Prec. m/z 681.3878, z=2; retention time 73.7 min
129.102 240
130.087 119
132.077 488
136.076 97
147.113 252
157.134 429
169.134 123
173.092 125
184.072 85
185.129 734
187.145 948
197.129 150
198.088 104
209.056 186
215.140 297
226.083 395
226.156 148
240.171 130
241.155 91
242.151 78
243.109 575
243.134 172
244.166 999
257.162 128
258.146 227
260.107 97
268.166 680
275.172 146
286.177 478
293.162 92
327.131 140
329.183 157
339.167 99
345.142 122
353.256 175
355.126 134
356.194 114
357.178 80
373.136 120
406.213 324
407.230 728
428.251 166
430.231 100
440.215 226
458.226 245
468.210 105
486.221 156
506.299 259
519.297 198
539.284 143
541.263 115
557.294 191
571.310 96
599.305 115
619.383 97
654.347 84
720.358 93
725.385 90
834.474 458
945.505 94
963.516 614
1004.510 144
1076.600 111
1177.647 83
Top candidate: IATIEGSAIVYPK
Confidence in the match: near certain
Alternative assignments: nothing close
Modifications: none
Formula: C63H104N14O19
Error: +0.6 ppm
Explained intensity: 58%
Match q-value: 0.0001
Protein: Oxidoreductase, NAD-binding domain protein (wlbA, D5RFG6)
Residues: 234-246
Organism: Fusobacterium nucleatum
Neutral mass: 1360.761 Da
Order taken from the database: I1-A2, G6-A8
Assigned peaks: {"y(1) +K": 147.11, "y(2) +P": 244.17, "y(3) +Y": 407.23, "y(4) +V": 506.30, "y(5) +I": 619.38, "y(8) +GSA": 834.47, "y(9) +E": 963.52, "y(10) +I": 1076.60, "y(11) +T": 1177.65, "b(2) +IA": 185.13, "b(3) +T": 286.18, "y(1)-H2O": 129.10, "y(1)-NH3": 130.09, "y(2)-H2O": 226.16, "y(9)-H2O": 945.51, "b(3)-H2O": 268.17, "b(7)-H2O": 654.35, "b(8)-H2O": 725.39, "a(2)": 157.13, "internal AT": 173.09, "internal TI-CO": 187.15, "internal TI-H2O": 197.13, "internal TI": 215.14, "internal IE": 243.13, "internal GSAI": 329.18, "internal EGSA": 345.14, "immonium Y": 136.08}
Probable second peptide in the scan: NQIEENLLMQK [z=2] - b(2) 243.11, y(2) 275.17, b(3) 356.19, y(3) 406.21, y(4) 519.30, y(8) 1004.51

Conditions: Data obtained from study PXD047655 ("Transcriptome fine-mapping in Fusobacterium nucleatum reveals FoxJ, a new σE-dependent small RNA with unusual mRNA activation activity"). The sample was obtained from Fusobacterium nucleatum subsp. nucleatum ATCC 23726. Conditions of this sample: strain: ATCC 23726; material: cells; genome: NZ_CP028109.1. The digestion used trypsin. The fragmentation method was HCD, and the measurements were made on Orbitrap Fusion.